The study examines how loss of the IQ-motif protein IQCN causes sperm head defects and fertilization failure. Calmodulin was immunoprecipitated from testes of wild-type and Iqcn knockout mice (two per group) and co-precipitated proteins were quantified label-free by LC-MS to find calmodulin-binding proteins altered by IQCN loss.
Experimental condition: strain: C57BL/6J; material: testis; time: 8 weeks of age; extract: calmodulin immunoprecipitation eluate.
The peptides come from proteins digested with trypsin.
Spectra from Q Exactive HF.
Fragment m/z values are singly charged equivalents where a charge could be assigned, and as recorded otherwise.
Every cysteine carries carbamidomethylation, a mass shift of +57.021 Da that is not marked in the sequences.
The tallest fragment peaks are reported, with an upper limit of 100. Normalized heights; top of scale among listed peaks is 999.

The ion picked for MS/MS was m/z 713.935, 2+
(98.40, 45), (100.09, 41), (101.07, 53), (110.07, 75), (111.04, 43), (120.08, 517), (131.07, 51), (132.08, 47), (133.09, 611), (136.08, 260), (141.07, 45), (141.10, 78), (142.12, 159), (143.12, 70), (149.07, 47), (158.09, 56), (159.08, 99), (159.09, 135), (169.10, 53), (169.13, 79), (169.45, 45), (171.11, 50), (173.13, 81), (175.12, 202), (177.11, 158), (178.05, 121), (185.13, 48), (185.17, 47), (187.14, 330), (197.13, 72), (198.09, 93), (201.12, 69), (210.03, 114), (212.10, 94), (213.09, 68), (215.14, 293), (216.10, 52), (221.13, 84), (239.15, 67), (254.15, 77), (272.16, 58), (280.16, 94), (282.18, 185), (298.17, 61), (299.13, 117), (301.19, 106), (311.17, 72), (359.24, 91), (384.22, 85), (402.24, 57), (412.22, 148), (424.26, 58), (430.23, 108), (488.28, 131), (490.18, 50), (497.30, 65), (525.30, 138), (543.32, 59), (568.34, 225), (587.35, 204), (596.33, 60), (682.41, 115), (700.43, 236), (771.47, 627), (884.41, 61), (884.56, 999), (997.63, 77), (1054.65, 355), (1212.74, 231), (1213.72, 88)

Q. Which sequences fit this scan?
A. ITGTGILALVEALR
Reliability: 0.99

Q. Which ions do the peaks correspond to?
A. [(141.07, "internal TG-H2O"), (143.12, "internal GI-CO"), (158.09, "y1-NH3"), (159.08, "internal TG"), (171.11, "internal GI"), (175.12, "y1"), (187.14, "a2"), (197.13, "b2-H2O"), (198.09, "internal GTG-H2O"), (215.14, "b2"), (216.10, "internal GTG"), (254.15, "b3-H2O"), (272.16, "b3"), (359.24, "y3"), (412.22, "b5-H2O"), (430.23, "b5"), (488.28, "y4"), (525.30, "b6-H2O"), (543.32, "b6"), (587.35, "y5"), (700.43, "y6"), (771.47, "y7"), (884.56, "y8"), (997.63, "y9"), (1054.65, "y10"), (1212.74, "y12")]

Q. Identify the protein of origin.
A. Tropomodulin-2 (Tmod2, Q9JKK7), residues 266 to 279.

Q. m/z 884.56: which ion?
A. The peak at m/z 884.56 is the ion y8, which here means the last 8 residues (LALVEALR), charge 1+.